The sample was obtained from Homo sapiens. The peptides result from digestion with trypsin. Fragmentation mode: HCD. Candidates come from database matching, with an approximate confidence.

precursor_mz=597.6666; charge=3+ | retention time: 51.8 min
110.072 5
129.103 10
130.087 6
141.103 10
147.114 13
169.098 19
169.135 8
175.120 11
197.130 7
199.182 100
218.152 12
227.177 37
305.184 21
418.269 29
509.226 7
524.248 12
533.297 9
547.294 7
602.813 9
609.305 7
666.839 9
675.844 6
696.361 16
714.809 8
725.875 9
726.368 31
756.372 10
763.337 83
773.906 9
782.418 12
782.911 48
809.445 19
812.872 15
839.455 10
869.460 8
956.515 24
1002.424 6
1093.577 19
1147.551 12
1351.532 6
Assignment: IIITQ(+0.98)QHFIYDISAK
Assignment confidence: 60%
Other candidates: IIITQQ(+0.98)HFIYDISAK [35%]
The site of the modification is ambiguous.
Protein: Thyrotropin-releasing hormone-degrading ectoenzyme (TRHDE, Q9UKU6)
Organism: Homo sapiens
Labelled peaks, taking the likeliest candidate: 110.07 [imm. H], 129.10 [y1-H2O], 130.09 [y1-NH3], 147.11 [y1], 199.18 [a2], 218.15 [y2], 227.18 [b2], 305.18 [y3], 418.27 [y4], 533.30 [y5], 547.29 [y9^2], 602.81 [y10-NH3^2], 666.84 [y11-H2O^2], 675.84 [y11^2], 696.36 [y6], 726.37 [y12^2], 773.91 [y13-H2O^2], 782.91 [y13^2], 809.45 [y7], 839.46 [y14^2], 956.52 [y8], 1093.58 [y9]